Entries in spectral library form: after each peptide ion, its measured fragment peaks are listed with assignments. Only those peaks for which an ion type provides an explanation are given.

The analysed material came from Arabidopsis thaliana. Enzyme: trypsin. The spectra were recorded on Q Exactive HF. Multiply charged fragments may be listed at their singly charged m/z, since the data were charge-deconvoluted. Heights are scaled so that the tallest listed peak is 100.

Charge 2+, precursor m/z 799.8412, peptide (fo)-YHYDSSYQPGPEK
m/z 110.072: 19 Imm-H
m/z 129.102: 4 y1-H2O
m/z 130.086: 3 y1-NH3
m/z 136.076: 3 Imm-Y
m/z 147.113: 5 y1
m/z 227.102: 4 internal PE
m/z 258.144: 2 y2-H2O
m/z 301.129: 24 a2
m/z 311.113: 8 b2-H2O
m/z 329.124: 67 b2
m/z 355.197: 2 y3-H2O
m/z 373.208: 15 y3
m/z 381.177: 9 internal PGPE
m/z 430.229: 9 y4
m/z 464.189: 2 a3
m/z 474.178: 2 b3-H2O
m/z 492.187: 12 b3
m/z 509.272: 9 y5-H2O
m/z 527.283: 80 y5
m/z 589.205: 3 b4-H2O
m/z 607.214: 14 b4
m/z 637.326: 2 y6-H2O
m/z 638.314: 6 y6-NH3
m/z 655.336: 2 y6
m/z 676.235: 2 b5-H2O
m/z 694.247: 6 b5
m/z 704.314: 7 y12++
m/z 763.266: 7 b6-H2O
m/z 818.405: 3 y7
m/z 905.434: 6 y8
m/z 916.340: 2 a7
m/z 926.329: 9 b7-H2O
m/z 944.337: 3 b7
m/z 992.463: 14 y9
m/z 1044.404: 3 a8
m/z 1054.385: 6 b8-H2O
m/z 1072.401: 24 b8
m/z 1090.460: 2 y10-NH3
m/z 1107.494: 28 y10
m/z 1226.464: 3 b10
m/z 1270.557: 36 y11
m/z 1598.666: 100 parent
Certainty: fairly high